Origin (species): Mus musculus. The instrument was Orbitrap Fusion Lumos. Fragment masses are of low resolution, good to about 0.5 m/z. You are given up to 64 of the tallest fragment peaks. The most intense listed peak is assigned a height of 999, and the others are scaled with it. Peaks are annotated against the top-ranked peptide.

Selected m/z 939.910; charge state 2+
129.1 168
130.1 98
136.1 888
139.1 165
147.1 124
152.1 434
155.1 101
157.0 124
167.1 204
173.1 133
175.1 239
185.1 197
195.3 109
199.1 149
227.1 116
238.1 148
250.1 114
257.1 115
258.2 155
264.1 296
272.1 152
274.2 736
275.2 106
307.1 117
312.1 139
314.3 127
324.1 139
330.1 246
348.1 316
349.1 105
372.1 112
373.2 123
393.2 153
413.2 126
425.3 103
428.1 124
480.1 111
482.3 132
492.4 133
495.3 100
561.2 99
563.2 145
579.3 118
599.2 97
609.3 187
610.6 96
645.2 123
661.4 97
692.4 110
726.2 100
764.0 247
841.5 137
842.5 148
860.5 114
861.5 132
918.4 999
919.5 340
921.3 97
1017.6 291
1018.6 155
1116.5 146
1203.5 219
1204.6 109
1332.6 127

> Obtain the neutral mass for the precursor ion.
1877.805 Da = 2 × (m/z − 1.00728).

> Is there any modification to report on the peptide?
Yes (phosphorylation on S3).

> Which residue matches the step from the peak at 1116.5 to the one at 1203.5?
The two peaks differ by 87.0; this matches serine (S), residue mass 87.0.

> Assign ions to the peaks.
y8 = 918.4, y2 = 274.2, y8 M+1 = 919.5, y9 = 1017.6, y14++ = 764.0, y1 = 175.1, y11 = 1203.5, y9 M+1 = 1018.6, y10 = 1116.5, y5 = 563.2, y12 = 1332.6, y1-H2O = 157.0, y6 = 692.4, y11 M+1 = 1204.6

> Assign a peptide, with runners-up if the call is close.
  GQS(+79.97)PPESVVPEESSDVR, probability 0.99